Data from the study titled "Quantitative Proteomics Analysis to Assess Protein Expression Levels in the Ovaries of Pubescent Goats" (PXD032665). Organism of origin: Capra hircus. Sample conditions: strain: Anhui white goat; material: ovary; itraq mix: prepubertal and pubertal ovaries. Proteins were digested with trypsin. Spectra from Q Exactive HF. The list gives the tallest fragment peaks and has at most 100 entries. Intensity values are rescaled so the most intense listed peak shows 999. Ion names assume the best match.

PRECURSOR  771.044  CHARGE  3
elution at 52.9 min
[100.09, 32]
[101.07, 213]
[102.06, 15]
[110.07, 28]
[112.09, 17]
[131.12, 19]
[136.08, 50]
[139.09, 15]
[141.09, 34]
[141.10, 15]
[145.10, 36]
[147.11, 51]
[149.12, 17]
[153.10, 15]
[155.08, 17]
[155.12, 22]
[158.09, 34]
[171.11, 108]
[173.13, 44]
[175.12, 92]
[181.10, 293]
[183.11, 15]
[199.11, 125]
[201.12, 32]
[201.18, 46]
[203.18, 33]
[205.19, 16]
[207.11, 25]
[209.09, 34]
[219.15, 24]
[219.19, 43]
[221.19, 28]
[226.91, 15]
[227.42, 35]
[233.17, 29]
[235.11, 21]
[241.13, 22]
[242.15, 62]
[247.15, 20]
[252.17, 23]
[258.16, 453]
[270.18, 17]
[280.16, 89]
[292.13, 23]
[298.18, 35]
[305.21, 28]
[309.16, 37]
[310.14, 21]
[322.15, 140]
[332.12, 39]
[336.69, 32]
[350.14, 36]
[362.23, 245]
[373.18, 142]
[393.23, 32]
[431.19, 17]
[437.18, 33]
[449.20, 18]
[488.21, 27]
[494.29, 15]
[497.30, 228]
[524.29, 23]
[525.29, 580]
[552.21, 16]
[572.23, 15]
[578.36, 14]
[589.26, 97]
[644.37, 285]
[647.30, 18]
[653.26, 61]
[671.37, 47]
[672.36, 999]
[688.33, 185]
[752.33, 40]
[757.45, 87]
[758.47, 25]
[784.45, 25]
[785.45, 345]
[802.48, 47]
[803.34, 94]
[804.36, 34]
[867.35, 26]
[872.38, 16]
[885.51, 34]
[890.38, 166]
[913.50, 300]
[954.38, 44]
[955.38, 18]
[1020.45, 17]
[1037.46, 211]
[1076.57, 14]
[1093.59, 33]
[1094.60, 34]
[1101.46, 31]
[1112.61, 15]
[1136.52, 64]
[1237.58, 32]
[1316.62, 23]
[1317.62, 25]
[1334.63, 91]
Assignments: 175.12 (y1) | 322.15 (y2) | 437.18 (y3) | 552.21 (y4) | 653.26 (y5) | 752.33 (y6) | 867.35 (y7) | 954.38 (y8) | 1101.46 (y9) | 362.23 (b1) | 525.29 (b2) | 672.36 (b3) | 785.45 (b4) | 913.50 (b5) | 158.09 (y1-NH3) | 258.16 (y2-CH4SO) | 373.18 (y3-CH4SO) | 488.21 (y4-CH4SO) | 589.26 (y5-CH4SO) | 688.33 (y6-CH4SO) | 890.38 (y8-CH4SO) | 1037.46 (y9-CH4SO) | 1136.52 (y10-CH4SO) | 1334.63 (y12-CH4SO) | 1093.59 (b7-H2O) | 1094.60 (b7-NH3) | 497.30 (a2) | 644.37 (a3) | 757.45 (a4) | 885.51 (a5) | 171.11 (internal PT-CO) | 173.13 (internal TV-CO) | 181.10 (internal PT-H2O) | 183.11 (internal TV-H2O) | 199.11 (internal PT) | 201.12 (internal TV) | 207.11 (internal FS-CO) | 219.15 (internal VF-CO) | 235.11 (internal FS) | 242.15 (internal IQ) | 247.15 (internal VF) | 280.16 (internal PTV-H2O) | 298.18 (internal PTV) | 350.14 (internal FSD) | 449.20 (internal VFSD) | 647.30 (internal PTVFSD) | 101.07 (imm(Q)) | 112.09 (imm(R-NH3)) | 136.08 (imm(Y))
Proposed sequence: [iTRAQ8plex]-GYFIQPTVFSDVTDDM[Oxidation]R
Est. probability: 99%
Modifications: an iTRAQ 8-plex tag on the N-terminus and oxidation on M16 | Elemental formula: C96[13C]7H155N24[15N]O33S | Theoretical neutral mass: 2310.1145 Da | Bond coverage: 14 of 16 | Observed mass: 2310.110 Da